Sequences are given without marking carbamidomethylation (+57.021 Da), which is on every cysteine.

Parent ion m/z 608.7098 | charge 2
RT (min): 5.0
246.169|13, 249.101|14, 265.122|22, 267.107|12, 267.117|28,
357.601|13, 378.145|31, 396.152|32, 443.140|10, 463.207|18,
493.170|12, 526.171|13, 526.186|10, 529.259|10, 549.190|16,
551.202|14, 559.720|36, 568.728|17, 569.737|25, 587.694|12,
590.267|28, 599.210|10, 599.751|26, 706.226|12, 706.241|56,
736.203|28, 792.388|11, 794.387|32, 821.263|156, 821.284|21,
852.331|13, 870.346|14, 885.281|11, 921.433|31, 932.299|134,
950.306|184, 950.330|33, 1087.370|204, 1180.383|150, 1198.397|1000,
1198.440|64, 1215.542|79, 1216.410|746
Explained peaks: y4 463.21; y5 +Y[Phospho] 706.24; y6 +D 821.26; y7 +E 950.31; y8 +H 1087.37; b2 +EH 267.11; b3 +E 396.15; y7-H2O 932.30; b2-H2O 249.10; b3-H2O 378.15; b4-H2O 493.17; b5-H2O 736.20; parent-H3PO4(2+) 559.72; parent 1216.41
Putative peptide: EHEDY[Phospho]CGAR 0.99
Molecular formula: C45H66N15O21PS
Theoretical neutral mass: 1215.4016 Da
Error: +2.8 ppm
Matched intensity: 49%
Cleavages seen: 5 of 8
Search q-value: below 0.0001
Organism: Homo sapiens
Residues whose order the peaks leave open: C6-R9

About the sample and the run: Source species: Homo sapiens. Sample details: strain: HEK293T; material: cell lysate; extract: TiO2 phosphopeptide enrichment. Digested with trypsin.